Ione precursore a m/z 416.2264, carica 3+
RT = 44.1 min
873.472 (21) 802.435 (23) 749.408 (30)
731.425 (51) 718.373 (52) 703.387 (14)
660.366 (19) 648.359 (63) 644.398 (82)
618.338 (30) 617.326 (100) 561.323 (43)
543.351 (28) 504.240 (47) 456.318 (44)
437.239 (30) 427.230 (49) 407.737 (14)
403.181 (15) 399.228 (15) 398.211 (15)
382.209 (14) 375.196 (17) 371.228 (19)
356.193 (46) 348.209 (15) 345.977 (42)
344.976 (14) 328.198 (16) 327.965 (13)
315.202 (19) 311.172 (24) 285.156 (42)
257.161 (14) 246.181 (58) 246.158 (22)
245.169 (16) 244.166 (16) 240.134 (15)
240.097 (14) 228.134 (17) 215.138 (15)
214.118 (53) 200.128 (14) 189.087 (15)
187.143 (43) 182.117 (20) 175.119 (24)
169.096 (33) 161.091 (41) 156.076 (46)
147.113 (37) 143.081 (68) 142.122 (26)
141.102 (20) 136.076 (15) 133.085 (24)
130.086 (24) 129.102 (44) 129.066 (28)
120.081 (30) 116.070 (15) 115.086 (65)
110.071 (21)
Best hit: AAAAAAATSSVEVK
Confidence: 99%
Lower-ranked matches: nothing close
Modifications: none | Explained intensity: 38% | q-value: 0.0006 | Order not shown by the fragments: S10-E12
Marked peaks: a2 at 115.086, y1-H2O at 129.102, y1-NH3 at 130.086, b2 at 143.081, y1 at 147.113, b3 at 214.118, y2 at 246.181, a4 at 257.161, b4 at 285.156, a5 at 328.198, b5 at 356.193, int SSVE at 403.181, b6 at 427.230, y9-H2O^2+ at 437.239, y5 at 561.323, y6 at 648.359, y7 at 749.408, y8-H2O at 802.435, y9-H2O at 873.472

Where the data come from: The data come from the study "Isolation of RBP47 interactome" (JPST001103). The sample material stems from Arabidopsis thaliana. Experimental condition: material: leaf; extract: anti-GFP immunoprecipitate, on-bead tryptic digest. Protease for the digest: trypsin. Run on LTQ Orbitrap.